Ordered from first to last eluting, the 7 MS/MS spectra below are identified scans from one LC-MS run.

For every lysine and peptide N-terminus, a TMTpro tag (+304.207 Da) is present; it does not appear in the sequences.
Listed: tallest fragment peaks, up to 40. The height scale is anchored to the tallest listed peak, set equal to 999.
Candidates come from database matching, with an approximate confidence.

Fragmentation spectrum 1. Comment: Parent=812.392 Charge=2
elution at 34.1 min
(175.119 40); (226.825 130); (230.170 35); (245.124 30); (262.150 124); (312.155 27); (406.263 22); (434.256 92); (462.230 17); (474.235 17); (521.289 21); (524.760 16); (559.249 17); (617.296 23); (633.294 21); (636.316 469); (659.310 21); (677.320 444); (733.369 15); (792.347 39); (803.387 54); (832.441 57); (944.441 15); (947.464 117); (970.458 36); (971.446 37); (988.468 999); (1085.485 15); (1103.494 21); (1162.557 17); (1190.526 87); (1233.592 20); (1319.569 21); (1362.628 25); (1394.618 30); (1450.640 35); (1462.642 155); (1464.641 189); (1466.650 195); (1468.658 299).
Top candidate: ESDPVDTNAESR (99%)
Formula: C59[13C]7H107N17[15N]2O28 | Measured neutral mass: 1622.769 Da
Peak labels:
  175.12 y1
  245.12 y2-NH3
  262.15 y2
  312.16 int(DPV)
  406.26 a1
  434.26 b1
  462.23 y4
  521.29 b2
  559.25 y5-NH3
  636.32 b3
  659.31 y6-H2O
  677.32 y6
  733.37 b4
  792.35 y7
  803.39 parent-H2O^2
  832.44 b5
  947.46 b6
  970.46 y9-H2O
  971.45 y9-NH3
  988.47 y9
  1085.49 y10-H2O
  1103.49 y10
  1162.56 b8
  1190.53 y11
  1233.59 b9
  1362.63 b10

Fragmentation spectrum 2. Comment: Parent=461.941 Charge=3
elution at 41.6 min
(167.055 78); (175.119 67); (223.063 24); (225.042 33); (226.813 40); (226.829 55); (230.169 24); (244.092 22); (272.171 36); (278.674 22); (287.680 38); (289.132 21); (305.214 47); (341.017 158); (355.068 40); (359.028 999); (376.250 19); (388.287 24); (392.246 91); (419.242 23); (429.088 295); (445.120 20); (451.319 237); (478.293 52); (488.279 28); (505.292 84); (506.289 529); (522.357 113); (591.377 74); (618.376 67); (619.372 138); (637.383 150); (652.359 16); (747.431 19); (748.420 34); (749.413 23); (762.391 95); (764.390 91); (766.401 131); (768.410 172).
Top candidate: SNLQDAK (99%)
Formula: C47[13C]14H104N12[15N]4O19 | Measured neutral mass: 1382.801 Da
Peak labels:
  305.21 tag ion
  392.25 b1
  451.32 y1
  478.29 a2
  488.28 b2-H2O
  506.29 b2
  522.36 y2
  591.38 a3
  619.37 b3
  637.38 y3
  747.43 b4
  748.42 y4-NH3

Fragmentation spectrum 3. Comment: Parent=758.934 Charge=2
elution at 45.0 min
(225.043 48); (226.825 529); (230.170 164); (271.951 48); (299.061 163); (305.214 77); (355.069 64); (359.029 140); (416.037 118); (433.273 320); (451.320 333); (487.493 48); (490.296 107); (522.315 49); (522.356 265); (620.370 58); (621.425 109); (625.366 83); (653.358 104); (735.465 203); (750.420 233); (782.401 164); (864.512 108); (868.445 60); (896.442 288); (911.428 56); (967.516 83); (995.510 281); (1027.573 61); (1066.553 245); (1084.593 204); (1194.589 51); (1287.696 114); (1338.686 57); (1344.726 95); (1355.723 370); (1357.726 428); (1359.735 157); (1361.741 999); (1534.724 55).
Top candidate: QGYENVAK (99%)
Formula: C55[13C]14H111N13[15N]4O20 | Measured neutral mass: 1515.853 Da
Peak labels:
  305.21 tag ion
  433.27 b1
  451.32 y1
  490.30 b2
  522.36 y2
  621.43 y3
  625.37 a3
  653.36 b3
  735.47 y4
  750.42 parent-NH3^2
  782.40 b4
  864.51 y5
  868.45 a5
  896.44 b5
  967.52 a6
  995.51 b6
  1027.57 y6
  1066.55 b7
  1084.59 y7

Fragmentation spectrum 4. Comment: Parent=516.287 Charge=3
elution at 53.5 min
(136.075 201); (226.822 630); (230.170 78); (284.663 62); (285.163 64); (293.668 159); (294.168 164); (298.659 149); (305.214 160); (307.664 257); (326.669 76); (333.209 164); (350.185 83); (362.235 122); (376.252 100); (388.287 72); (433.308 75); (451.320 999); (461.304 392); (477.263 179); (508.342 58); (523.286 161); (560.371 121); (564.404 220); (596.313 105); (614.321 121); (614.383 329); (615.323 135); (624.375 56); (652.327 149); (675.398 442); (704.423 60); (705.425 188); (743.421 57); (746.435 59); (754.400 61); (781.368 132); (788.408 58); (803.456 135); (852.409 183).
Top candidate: AM(+15.99)EEAMIK (99%)
Formula: C54[13C]14H117N11[15N]4O20S2 | Measured neutral mass: 1545.839 Da
Peak labels:
  305.21 tag ion
  376.25 b1
  433.31 y1-H2O
  451.32 y1
  523.29 b2
  564.40 y2
  652.33 b3
  781.37 b4
  788.41 b5-CH4SO
  852.41 b5
Another precursor seems to contribute: GVVDAGEYK, charge 3, m/z 515.96; its peaks: b2 461.30, b3 560.37, y2 614.38, b4 675.40, y3 743.42, b5 746.44, b6 803.46

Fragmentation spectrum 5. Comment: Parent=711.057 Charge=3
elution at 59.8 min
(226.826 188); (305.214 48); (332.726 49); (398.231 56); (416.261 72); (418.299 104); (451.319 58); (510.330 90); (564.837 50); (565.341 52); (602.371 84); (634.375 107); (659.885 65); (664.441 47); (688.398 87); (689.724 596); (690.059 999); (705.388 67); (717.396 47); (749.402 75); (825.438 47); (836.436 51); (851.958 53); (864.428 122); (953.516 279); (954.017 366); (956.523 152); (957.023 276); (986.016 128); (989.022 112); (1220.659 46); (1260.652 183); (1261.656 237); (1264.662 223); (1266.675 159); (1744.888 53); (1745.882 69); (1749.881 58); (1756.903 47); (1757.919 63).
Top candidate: LTDDDM(+15.99)TIIEGKR (90%)
Formula: C78[13C]14H157N19[15N]4O31S | Measured neutral mass: 2130.149 Da
Peak labels:
  305.21 tag ion
  332.73 y3^2
  418.30 b1
  510.33 y6^2
  634.38 b3
  664.44 y3
  689.72 parent-CH4SO^3
  690.06 parent-CH4SO^3 13C
  705.39 parent-NH3^3
  749.40 b4
  836.44 a5
  864.43 b5

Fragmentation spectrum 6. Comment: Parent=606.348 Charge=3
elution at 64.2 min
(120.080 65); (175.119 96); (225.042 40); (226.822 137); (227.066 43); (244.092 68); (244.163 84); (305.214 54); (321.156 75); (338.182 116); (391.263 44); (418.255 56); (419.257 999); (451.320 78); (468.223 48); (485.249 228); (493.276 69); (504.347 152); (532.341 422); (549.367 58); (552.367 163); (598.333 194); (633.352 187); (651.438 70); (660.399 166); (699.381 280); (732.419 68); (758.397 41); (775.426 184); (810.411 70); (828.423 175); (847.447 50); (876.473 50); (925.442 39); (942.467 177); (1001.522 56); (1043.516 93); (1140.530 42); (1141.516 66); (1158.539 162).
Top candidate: EAGAVDATFVTK (90%)
Formula: C69[13C]14H135N15[15N]4O25 | Measured neutral mass: 1816.022 Da
Peak labels:
  120.08 F immonium
  305.21 tag ion
  451.32 y1
  552.37 y2
  633.35 b4
  651.44 y3
  732.42 b5
  847.45 b6
  1001.52 b8-H2O
Another precursor seems to contribute: NIQDTNETLFYR, charge 3, m/z 606.65; its peaks: y1 175.12, y2 338.18, y3 485.25, b2 532.34, y4 598.33, b3 660.40, y5 699.38, b4 775.43, y6 828.42, b5 876.47, y7 942.47, y8 1043.52, y9 1158.54

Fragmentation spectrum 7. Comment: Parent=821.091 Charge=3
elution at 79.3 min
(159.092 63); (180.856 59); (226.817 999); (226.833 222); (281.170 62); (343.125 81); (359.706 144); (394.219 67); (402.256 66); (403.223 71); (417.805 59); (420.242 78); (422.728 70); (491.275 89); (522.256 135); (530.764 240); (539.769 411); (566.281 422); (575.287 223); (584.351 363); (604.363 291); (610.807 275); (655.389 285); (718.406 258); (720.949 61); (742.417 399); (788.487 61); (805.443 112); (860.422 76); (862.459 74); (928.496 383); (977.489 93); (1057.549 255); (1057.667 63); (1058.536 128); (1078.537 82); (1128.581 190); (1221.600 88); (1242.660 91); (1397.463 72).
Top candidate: DALNSGDTAALAEWSAPIQAR (99%)
Formula: C100[13C]7H170N28[15N]2O36 | Measured neutral mass: 2460.251 Da
Peak labels:
  159.09 W immonium
  420.24 b1
  491.28 b2
  584.35 y5
  604.36 b3
  655.39 y6
  718.41 b4
  742.42 y7
  805.44 b5
  862.46 b6
  928.50 y8
  977.49 b7
  1057.55 y9
  1078.54 b8
  1128.58 y10

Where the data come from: The peptides result from digestion with trypsin. MS/MS acquired on Orbitrap Fusion Lumos.